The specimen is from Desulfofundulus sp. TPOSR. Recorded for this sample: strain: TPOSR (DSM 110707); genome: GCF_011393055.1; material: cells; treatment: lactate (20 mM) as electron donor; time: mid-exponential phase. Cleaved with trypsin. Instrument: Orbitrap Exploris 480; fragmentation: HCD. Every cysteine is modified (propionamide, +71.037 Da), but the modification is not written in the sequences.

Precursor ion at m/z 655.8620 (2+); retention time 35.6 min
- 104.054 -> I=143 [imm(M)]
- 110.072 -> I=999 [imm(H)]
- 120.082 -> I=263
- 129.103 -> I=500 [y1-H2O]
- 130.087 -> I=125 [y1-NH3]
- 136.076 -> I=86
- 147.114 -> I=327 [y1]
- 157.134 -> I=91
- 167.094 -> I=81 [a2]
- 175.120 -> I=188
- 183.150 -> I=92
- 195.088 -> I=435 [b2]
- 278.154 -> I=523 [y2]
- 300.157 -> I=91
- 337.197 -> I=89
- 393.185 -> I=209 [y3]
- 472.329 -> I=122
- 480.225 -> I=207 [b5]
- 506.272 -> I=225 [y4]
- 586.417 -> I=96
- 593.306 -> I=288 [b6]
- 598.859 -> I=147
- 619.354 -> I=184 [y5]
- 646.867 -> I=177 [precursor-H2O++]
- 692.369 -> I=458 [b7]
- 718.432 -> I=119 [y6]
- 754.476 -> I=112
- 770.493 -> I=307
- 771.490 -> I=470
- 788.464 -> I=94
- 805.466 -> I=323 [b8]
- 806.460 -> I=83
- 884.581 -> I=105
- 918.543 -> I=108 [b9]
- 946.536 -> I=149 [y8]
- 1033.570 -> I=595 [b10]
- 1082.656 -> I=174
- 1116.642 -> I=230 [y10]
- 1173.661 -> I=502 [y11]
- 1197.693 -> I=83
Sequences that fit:
1. HGGIDLVLLDMK, almost certain
Theoretical neutral mass: 1309.7064 Da | Error: +2.3 ppm | Backbone bonds with an ion: 10 of 11 | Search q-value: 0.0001 | Order not shown by the fragments: G3-I4